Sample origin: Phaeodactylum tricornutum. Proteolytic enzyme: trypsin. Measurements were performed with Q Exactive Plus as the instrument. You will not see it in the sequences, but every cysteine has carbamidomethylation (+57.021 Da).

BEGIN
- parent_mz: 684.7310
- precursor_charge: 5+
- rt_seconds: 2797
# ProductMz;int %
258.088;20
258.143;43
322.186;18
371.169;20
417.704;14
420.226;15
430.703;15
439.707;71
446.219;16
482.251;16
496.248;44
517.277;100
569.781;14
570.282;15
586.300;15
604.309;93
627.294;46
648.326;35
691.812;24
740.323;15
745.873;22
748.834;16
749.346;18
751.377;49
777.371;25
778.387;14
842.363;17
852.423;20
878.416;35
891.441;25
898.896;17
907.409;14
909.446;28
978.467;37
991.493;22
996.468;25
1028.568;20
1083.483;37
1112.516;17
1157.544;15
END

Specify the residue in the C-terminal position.
It is lysine (K).

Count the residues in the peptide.
Its length is 31 residues.

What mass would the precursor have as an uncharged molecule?
3418.619 Da [(m/z − 1.00728) × 5].

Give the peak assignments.
258.088 int PC | 417.704 y_7-H2O^2 | 420.226 y_3 | 430.703 b_8-H2O^2 | 439.707 b_8^2 | 446.219 y_8-H2O^2 | 496.248 b_9^2 | 517.277 y_4 | 569.781 b_10^2 | 570.282 b_10^2 M+1 | 586.300 y_5-H2O | 604.309 y_5 | 627.294 b_11^2 | 648.326 b_6 | 691.812 b_12^2 | 740.323 b_13-NH3^2 | 748.834 b_13^2 | 751.377 y_6 | 852.423 y_7 | 878.416 b_8 | 891.441 y_8-H2O | 898.896 b_16^2 | 909.446 y_8 | 978.467 y_9-H2O | 991.493 b_9 | 996.468 y_9 | 1112.516 b_20^2

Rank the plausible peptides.
APARDHTEIFDENGENKIGEVTSGTFSPCLK
P(correct): 0.99

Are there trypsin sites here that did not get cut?
No cut occurred after R4 and K17, so the count is 2.

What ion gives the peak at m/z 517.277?
The peak at m/z 517.277 comes from y_4, that is, the last 4 residues (PCLK), charge 1+.

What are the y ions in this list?
y3, y4, y5, y6, y7, y8 and y9.

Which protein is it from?
Aminomethyltransferase (GDCT, B7S451), residues 344 to 374.